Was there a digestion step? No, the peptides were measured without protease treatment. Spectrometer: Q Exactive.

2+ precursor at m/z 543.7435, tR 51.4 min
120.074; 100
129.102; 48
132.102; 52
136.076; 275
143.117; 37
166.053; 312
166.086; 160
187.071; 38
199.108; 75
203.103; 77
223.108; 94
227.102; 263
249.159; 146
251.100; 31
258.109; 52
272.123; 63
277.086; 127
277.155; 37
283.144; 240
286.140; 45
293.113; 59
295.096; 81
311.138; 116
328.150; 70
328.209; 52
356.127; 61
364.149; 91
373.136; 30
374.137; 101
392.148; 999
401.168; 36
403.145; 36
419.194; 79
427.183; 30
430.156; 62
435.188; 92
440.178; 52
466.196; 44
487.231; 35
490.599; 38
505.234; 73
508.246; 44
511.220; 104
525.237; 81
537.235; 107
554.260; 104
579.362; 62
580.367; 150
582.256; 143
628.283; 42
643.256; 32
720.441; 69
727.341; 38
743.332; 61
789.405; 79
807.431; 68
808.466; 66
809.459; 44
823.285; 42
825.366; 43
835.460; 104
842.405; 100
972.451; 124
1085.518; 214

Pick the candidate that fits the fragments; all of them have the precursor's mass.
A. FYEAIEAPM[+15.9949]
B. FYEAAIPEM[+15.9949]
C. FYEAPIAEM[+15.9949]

FYEAAIPEM[+15.9949], labeled B.

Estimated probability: 99%
Fragment matches: y1 = 166.053, y2 = 295.096, y3 = 392.148, y4 = 505.234, b2 = 311.138, b3 = 440.178, b4 = 511.220, b5 = 582.256, y2-H2O = 277.086, y3-CH4SO = 328.150, y3-H2O = 374.137, a2 = 283.144, a5 = 554.260, int(PE-CO) = 199.108, int(PE) = 227.102, int(EAA) = 272.123, int(YE) = 293.113, int(YEA) = 364.149, int(YEAA) = 435.188, imm Y = 136.076